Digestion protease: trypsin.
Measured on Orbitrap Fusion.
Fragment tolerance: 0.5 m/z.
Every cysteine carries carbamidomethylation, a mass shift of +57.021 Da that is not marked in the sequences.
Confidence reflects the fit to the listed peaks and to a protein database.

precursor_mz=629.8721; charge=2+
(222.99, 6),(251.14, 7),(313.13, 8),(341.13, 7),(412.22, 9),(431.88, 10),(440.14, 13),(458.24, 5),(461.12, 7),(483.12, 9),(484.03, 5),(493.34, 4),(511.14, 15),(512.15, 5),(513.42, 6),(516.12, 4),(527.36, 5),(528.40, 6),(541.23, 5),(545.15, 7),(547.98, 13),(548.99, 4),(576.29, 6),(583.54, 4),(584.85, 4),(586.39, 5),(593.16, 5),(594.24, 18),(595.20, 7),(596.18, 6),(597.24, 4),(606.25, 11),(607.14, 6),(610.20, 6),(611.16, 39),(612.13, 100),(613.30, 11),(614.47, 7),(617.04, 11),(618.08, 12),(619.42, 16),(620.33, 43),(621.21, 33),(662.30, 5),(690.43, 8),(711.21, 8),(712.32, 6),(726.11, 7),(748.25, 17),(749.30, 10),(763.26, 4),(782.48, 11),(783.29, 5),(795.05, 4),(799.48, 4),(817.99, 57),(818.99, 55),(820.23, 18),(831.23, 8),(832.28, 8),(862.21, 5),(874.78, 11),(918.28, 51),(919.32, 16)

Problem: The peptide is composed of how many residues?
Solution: Its length is 13 residues.

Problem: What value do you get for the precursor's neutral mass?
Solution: Computed: 1257.730 Da. Method: (m/z − 1.00728) × 2.

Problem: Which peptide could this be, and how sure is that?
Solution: GLGIVAISSNSIK (prob. 99%)

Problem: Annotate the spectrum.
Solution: 918.28 = y9; 748.25 = y7; 919.32 = y9 isotope; 511.14 = b6; 440.14 = b5; 547.98 = y5; 618.08 = y6-NH3; 606.25 = b7-H2O; 749.30 = y7 isotope; 483.12 = a6; 313.13 = a4; 711.21 = b8; 461.12 = y4; 341.13 = b4; 512.15 = b6 isotope; 548.99 = y5 isotope; 516.12 = y10^2+